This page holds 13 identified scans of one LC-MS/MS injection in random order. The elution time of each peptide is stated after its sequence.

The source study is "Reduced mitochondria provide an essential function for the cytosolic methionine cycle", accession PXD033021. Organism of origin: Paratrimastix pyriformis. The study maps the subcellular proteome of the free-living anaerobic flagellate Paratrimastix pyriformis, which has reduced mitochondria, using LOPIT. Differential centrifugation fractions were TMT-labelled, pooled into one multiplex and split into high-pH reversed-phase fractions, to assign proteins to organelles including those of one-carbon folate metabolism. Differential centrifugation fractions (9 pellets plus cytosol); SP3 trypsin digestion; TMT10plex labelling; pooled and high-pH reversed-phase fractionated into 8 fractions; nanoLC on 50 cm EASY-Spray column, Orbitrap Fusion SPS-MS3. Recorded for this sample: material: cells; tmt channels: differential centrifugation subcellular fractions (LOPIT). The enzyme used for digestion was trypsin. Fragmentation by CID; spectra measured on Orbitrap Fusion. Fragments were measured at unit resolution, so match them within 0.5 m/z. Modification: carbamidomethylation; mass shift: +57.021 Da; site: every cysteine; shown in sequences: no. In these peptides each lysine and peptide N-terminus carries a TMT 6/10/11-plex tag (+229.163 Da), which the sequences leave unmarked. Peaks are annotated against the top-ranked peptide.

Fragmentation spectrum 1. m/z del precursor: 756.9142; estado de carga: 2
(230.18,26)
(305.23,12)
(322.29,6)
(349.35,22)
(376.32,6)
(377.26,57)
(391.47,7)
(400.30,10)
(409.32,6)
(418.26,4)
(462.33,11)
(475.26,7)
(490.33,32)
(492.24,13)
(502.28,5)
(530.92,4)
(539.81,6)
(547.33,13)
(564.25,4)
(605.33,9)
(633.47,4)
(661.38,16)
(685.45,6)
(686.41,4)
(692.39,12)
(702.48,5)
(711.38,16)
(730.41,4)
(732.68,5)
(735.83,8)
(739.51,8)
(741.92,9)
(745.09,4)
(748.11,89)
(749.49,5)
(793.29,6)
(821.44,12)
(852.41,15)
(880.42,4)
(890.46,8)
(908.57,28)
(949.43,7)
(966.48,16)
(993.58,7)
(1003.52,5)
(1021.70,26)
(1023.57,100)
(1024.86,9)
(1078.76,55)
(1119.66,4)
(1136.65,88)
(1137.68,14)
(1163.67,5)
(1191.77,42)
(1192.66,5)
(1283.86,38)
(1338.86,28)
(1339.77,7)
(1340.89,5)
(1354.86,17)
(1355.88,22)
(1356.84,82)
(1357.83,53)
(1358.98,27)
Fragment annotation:
ion	m/z
y2	322.29
y4	492.24
y5	605.33
y6	692.39
y7	852.41
y8	966.48
y9	1023.57
y10	1136.65
b1	377.26
b2	490.33
b3	547.33
b4	661.38
b5	821.44
b6	908.57
b7	1021.70
b8	1078.76
b9	1191.77
b10	1338.86
y2-NH3	305.23
y8-NH3	949.43
y10-NH3	1119.66
b6-H2O	890.46
b7-H2O	1003.52
a1	349.35
a2	462.33
a4	633.47
a6	880.42
a7	993.58
a9	1163.67
prec-H2O²⁺	748.11
y10+i	1137.68
b9+i	1192.66
b10+i	1339.77
Leading candidate: FLGNCSLGIFR
Match probability: 99%
Not ruled out: none in contention
Recorded at 127.7 min

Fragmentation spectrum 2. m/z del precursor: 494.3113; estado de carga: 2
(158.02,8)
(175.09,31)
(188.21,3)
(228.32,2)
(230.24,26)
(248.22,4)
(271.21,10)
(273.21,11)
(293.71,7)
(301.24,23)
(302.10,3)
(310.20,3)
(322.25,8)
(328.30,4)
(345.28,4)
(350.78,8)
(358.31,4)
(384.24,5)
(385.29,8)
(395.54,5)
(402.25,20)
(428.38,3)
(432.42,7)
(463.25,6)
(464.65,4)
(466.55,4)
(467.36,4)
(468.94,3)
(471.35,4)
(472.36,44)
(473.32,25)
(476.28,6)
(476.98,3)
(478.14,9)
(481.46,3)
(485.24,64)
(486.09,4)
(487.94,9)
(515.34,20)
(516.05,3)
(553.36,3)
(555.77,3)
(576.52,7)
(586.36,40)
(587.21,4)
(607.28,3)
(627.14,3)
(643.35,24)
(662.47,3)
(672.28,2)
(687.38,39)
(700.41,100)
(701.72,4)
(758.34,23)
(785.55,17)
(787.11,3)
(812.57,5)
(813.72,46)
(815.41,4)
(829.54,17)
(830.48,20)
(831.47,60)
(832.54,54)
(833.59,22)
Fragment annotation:
ion	m/z
y1	175.09
y3	345.28
y5	473.32
y6	586.36
y7	687.38
b1	301.24
b3	515.34
b5	643.35
b6	700.41
y1-NH3	158.02
y2-NH3	271.21
a1	273.21
y4 or b2	402.25
prec-H2O²⁺	485.24
y6+i	587.21
Leading candidate: ATLAGGIR
Match probability: 99%
Not ruled out: none in contention
Recorded at 60.1 min

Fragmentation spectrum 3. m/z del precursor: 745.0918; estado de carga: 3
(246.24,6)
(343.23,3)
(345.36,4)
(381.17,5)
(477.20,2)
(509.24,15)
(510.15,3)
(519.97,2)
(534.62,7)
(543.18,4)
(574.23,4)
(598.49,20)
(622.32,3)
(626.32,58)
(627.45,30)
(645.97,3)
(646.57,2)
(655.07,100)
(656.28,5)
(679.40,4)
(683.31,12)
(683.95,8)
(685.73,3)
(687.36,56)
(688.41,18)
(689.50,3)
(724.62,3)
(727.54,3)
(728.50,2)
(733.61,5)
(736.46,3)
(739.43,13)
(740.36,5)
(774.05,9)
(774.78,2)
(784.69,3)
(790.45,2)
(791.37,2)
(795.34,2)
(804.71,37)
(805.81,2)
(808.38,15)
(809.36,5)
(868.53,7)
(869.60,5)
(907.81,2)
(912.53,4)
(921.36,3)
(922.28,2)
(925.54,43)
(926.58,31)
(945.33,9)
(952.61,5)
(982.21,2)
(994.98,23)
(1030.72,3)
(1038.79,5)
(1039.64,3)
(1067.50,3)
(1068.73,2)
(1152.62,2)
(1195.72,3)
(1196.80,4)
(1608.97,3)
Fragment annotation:
ion	m/z
y2	246.24
y3	345.36
y6	626.32
y8	868.53
y9	925.54
y10	1038.79
y10²⁺	519.97
y15²⁺	774.05
b1	343.23
b3	574.23
b4	687.36
b7	952.61
b8	1067.50
b9	1195.72
b9²⁺	598.49
b10²⁺	655.07
b11²⁺	683.31
b13²⁺	804.71
b16²⁺	945.33
b17²⁺	994.98
b10-H2O²⁺	645.97
y6+i	627.45
b4+i	688.41
y8+i	869.60
y9+i	926.58
y10+i	1039.64
Leading candidate: LACLPPADQLGEIPALVAR
Match probability: 99%
Not ruled out: none in contention
Recorded at 147.7 min

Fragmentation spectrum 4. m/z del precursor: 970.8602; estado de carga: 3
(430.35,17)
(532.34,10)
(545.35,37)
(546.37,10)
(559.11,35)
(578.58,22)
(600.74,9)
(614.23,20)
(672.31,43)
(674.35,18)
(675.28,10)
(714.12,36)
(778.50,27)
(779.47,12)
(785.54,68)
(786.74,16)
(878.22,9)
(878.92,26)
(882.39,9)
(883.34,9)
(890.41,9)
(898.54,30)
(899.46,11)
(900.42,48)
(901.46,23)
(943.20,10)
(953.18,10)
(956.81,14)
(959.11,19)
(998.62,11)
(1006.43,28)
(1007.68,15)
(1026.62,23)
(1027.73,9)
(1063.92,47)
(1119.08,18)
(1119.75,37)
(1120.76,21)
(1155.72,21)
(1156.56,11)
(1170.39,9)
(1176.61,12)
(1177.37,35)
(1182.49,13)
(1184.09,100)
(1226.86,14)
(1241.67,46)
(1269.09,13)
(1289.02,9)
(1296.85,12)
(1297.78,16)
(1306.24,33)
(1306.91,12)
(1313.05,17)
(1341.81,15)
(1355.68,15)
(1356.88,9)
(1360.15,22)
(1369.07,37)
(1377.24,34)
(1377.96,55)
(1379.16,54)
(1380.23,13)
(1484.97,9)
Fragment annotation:
ion	m/z
y5	545.35
y6	674.35
y8	900.42
y13²⁺	714.12
y14²⁺	778.50
y16²⁺	878.92
y17²⁺	943.20
y19²⁺	1063.92
y21²⁺	1176.61
b2	430.35
b4	672.31
b5	785.54
b6	898.54
b7	1026.62
b8	1155.72
b10	1355.68
b18²⁺	1119.08
b19²⁺	1184.09
b23²⁺	1369.07
y23-H2O²⁺	1296.85
a7 or y18-NH3²⁺	998.62
y5+i	546.37
y6+i	675.28
b5+i	786.74
b6+i	899.46
y8+i	901.46
b7+i	1027.73
b8+i	1156.56
Leading candidate: AEELLLQEAEELIGSRPEEGLSLR
Match probability: 99%
Not ruled out: none in contention
Recorded at 165.2 min

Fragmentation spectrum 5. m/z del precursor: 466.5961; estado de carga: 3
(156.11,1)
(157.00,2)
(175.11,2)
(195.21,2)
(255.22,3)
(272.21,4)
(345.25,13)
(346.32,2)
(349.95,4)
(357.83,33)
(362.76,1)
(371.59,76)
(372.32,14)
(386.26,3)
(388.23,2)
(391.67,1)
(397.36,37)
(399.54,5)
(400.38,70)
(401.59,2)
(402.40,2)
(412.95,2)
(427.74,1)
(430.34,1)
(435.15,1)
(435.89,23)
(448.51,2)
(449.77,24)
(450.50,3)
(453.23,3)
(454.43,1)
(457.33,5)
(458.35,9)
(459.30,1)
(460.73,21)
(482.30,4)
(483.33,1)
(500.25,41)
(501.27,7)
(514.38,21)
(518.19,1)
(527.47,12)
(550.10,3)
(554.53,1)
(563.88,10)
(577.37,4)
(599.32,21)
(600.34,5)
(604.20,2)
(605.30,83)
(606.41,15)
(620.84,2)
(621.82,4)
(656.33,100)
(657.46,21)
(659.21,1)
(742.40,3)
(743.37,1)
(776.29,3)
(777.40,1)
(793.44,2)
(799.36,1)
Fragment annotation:
ion	m/z
y1	175.11
y2	272.21
y4	500.25
y5	599.32
y6	656.33
y7	793.44
y7²⁺	397.36
y9²⁺	527.47
b1	345.25
b2	458.35
b3	605.30
b4	742.40
b4²⁺	371.59
b5²⁺	400.38
b6²⁺	449.77
b7²⁺	514.38
b8²⁺	563.88
y2-NH3	255.22
y4-H2O	482.30
a3	577.37
prec-H2O³⁺	460.73
b2+i	459.30
y4-H2O+i	483.33
y4+i	501.27
y5+i	600.34
b3+i	606.41
y6+i	657.46
b4+i	743.37
Leading candidate: DLFHGVEVPR
Match probability: 99%
Not ruled out: none in contention
Recorded at 88.9 min

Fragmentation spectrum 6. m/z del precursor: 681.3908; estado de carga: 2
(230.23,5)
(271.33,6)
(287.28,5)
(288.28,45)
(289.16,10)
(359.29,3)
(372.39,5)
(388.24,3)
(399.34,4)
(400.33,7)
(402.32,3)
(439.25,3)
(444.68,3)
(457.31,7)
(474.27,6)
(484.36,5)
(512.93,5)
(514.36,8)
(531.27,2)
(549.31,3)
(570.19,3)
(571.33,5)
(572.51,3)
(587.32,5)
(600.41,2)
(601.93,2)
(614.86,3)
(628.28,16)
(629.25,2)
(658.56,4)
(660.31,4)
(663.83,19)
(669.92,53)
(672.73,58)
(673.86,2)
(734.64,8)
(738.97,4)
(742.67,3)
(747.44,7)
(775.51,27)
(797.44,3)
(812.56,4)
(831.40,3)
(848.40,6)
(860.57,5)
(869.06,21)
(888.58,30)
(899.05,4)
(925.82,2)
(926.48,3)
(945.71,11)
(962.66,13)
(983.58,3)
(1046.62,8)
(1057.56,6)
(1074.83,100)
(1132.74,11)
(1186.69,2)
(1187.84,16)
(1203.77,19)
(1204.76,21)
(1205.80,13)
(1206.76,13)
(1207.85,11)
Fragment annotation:
ion	m/z
y2	288.28
y4	474.27
y5	587.32
y6	734.64
y7	848.40
y8	962.66
b1	287.28
b3	514.36
b4	628.28
b5	775.51
b6	888.58
b7	945.71
b8	1074.83
b9	1187.84
y2-NH3	271.33
y3-H2O	399.34
y4-NH3	457.31
a2	372.39
a4	600.41
a6	860.57
a8	1046.62
prec-H2O²⁺	672.73
b4+i	629.25
Leading candidate: GLNNFIGELR
Match probability: 99%
Not ruled out: none in contention
Recorded at 111.0 min

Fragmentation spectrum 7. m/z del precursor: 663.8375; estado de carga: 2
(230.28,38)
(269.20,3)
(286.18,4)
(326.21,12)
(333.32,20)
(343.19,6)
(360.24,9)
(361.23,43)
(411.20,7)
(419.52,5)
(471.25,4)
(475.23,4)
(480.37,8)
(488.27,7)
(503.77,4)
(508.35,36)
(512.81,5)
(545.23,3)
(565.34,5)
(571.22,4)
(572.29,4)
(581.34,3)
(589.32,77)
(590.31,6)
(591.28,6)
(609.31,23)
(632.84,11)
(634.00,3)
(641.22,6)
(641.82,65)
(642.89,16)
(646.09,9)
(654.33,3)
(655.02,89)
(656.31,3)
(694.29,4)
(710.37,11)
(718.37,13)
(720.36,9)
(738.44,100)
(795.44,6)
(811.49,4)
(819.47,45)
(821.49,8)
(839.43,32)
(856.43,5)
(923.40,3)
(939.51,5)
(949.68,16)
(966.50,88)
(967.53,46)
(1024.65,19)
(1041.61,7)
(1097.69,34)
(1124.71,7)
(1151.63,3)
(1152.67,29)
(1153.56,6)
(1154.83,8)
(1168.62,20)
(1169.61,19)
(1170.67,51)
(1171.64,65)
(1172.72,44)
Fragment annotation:
ion	m/z
y3	360.24
y4	488.27
y5	589.32
y6	718.37
y7	819.47
y8	966.50
b1	361.23
b2	508.35
b3	609.31
b4	738.44
b5	839.43
b7	1024.65
b8	1152.67
y3-NH3	343.19
y4-NH3	471.25
y5-NH3	572.29
b3-H2O	591.28
b4-H2O	720.36
b5-H2O	821.49
a1	333.32
a2	480.37
a3	581.34
a4	710.37
a5	811.49
a6	939.51
prec-H2O²⁺	655.02
y5+i	590.31
b8+i	1153.56
Leading candidate: MFTETQGQR
Match probability: 99%
Not ruled out: none in contention
Recorded at 60.0 min

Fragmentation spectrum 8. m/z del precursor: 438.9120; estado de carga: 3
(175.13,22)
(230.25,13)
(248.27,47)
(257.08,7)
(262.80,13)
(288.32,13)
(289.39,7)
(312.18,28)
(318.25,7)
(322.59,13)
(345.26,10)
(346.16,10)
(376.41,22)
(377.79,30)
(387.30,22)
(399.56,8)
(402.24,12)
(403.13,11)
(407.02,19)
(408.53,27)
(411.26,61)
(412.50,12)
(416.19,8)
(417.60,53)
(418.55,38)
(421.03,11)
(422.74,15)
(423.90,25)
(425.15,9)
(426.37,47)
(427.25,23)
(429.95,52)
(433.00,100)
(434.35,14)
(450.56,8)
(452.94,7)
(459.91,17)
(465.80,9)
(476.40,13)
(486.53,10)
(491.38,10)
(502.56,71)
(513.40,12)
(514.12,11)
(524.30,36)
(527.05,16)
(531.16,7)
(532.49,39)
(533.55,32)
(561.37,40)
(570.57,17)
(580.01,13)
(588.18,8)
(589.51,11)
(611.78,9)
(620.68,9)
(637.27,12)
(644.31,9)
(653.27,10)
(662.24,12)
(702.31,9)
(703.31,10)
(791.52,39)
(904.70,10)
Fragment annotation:
ion	m/z
y1	175.13
y2	312.18
y3	411.26
y4	524.30
y4²⁺	262.80
y6²⁺	377.79
b3	561.37
b5	791.52
b6²⁺	452.94
b7²⁺	502.56
y5-H2O²⁺	318.25
b4-H2O	644.31
b5-H2O²⁺	387.30
prec-H2O³⁺	433.00
Leading candidate: TTETELVHR
Match probability: 99%
Not ruled out: none in contention
Recorded at 45.7 min

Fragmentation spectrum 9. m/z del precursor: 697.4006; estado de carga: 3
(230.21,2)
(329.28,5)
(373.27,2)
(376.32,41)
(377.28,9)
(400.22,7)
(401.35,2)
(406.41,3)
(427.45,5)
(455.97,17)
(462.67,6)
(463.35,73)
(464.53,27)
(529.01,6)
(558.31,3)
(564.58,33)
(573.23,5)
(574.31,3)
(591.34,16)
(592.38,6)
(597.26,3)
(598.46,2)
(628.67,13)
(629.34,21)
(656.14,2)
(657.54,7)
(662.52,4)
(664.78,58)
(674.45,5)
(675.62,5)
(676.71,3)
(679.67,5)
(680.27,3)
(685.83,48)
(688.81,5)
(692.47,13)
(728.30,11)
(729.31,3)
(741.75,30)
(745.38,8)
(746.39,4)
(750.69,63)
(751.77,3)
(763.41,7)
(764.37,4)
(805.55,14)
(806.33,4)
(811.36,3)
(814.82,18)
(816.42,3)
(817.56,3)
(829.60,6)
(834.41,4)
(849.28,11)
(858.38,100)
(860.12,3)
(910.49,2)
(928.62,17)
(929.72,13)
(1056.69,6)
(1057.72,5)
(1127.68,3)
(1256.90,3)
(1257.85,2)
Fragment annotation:
ion	m/z
y1	376.32
y2	463.35
y3	591.34
y4	692.47
y5	763.41
b3	558.31
b4	657.54
b6	829.60
b7	928.62
b8	1056.69
b8²⁺	529.01
b9	1127.68
b9²⁺	564.58
b10²⁺	629.34
b11²⁺	664.78
b13²⁺	750.69
b14²⁺	814.82
b15²⁺	858.38
y4-H2O	674.45
y5-H2O	745.38
y6-H2O	816.42
b7-H2O	910.49
b13-H2O²⁺	741.75
b14-H2O²⁺	805.55
b15-H2O²⁺	849.28
y1+i	377.28
y2+i	464.53
y3+i	592.38
y5-H2O+i	746.39
y5+i	764.37
b7+i	929.72
b8+i	1057.72
Leading candidate: TVQVATVQAEAATQSK
Match probability: 99%
Not ruled out: none in contention
Recorded at 85.4 min

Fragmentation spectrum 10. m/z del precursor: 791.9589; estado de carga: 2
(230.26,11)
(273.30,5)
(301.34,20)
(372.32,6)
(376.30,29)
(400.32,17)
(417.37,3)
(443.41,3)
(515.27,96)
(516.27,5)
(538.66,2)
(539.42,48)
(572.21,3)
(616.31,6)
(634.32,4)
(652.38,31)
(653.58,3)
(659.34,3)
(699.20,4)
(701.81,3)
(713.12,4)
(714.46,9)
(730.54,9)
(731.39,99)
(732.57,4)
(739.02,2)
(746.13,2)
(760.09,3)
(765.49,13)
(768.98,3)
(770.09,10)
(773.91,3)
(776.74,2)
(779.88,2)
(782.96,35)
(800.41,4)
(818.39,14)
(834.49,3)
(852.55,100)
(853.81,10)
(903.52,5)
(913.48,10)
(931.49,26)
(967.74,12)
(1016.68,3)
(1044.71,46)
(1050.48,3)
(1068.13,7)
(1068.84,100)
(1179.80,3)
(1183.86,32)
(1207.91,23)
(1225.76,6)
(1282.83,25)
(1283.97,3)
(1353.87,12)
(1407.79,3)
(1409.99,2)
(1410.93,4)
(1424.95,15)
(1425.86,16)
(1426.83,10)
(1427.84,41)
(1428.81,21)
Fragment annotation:
ion	m/z
y1	376.30
y2	539.42
y3	652.38
y4	765.49
y5	852.55
y6	967.74
y7	1068.84
y8	1183.86
y9	1282.83
b1	301.34
b2	400.32
b3	515.27
b4	616.31
b5	731.39
b6	818.39
b7	931.49
b8	1044.71
b9	1207.91
y3-H2O	634.32
y5-H2O	834.49
b6-H2O	800.41
b7-H2O	913.48
a1	273.30
a2	372.32
a7	903.52
a8	1016.68
prec-H2O²⁺	782.96
b3+i	516.27
b5+i	732.57
y9+i	1283.97
Leading candidate: AVDTDSLLYK
Match probability: 99%
Not ruled out: none in contention
Recorded at 103.9 min

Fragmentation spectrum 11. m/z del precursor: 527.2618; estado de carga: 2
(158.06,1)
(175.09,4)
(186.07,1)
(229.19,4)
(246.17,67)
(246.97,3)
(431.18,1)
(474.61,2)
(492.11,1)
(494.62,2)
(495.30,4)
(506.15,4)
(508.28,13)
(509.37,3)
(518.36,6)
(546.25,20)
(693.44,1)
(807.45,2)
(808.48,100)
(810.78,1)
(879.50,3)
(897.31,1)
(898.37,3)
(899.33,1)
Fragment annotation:
ion	m/z
y1	175.09
y2	246.17
y4	508.28
b4	546.25
b6	808.48
b7	879.50
y2-NH3	229.19
y4+i	509.37
Leading candidate: GGSDFDAR
Match probability: 99%
Not ruled out: none in contention
Recorded at 42.3 min

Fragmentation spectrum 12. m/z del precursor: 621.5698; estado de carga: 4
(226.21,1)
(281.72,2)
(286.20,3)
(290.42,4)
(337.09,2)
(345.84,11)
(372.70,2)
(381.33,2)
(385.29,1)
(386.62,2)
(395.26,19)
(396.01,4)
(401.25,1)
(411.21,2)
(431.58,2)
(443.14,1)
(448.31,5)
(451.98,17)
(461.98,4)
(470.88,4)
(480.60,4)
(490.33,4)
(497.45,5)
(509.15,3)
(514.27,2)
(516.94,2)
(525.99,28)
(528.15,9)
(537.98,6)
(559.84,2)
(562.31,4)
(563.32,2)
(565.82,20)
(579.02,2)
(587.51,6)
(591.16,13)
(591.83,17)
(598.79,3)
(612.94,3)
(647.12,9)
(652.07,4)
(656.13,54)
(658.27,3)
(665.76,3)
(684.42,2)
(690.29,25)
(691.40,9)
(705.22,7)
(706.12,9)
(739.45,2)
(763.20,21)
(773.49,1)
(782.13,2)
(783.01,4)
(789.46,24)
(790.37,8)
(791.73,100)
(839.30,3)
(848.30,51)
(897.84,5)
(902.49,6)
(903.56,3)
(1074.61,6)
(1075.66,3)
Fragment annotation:
ion	m/z
y3	490.33
y5	684.42
y7²⁺	461.98
y8²⁺	497.45
y9²⁺	525.99
y10²⁺	591.16
y11²⁺	656.13
y13²⁺	763.20
y14²⁺	791.73
y14³⁺	528.15
y15²⁺	848.30
y15³⁺	565.82
b2	448.31
b3	562.31
b4	690.29
b4²⁺	345.84
b5	789.46
b6	902.49
b6²⁺	451.98
b8	1074.61
b10²⁺	652.07
b4+i	691.40
b5+i	790.37
b6+i	903.56
b8+i	1075.66
Leading candidate: SMNQVLGDVEMGATHGHGGK
Match probability: 99%
Not ruled out: none in contention
Recorded at 85.9 min

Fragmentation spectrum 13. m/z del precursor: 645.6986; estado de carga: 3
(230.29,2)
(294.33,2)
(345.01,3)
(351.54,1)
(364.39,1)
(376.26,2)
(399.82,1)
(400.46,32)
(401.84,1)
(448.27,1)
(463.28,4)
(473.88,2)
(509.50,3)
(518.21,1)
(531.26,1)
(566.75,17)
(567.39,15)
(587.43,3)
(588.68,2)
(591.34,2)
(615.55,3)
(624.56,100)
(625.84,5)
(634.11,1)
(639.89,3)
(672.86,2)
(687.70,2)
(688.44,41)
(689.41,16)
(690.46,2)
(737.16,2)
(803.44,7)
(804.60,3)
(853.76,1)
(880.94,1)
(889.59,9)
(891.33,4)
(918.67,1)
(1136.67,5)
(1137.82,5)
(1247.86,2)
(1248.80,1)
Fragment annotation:
ion	m/z
y1	376.26
y2	463.28
y3	591.34
y4	688.44
y4²⁺	345.01
y5	803.44
y8	1136.67
b1	587.43
b3²⁺	400.46
b4²⁺	473.88
b5²⁺	509.50
b6²⁺	566.75
b7²⁺	624.56
b9²⁺	737.16
b7-H2O²⁺	615.55
prec-H2O³⁺	639.89
y4+i	689.41
y5+i	804.60
Leading candidate: KPDFADDPQSK
Match probability: 99%
Not ruled out: none in contention
Recorded at 71.2 min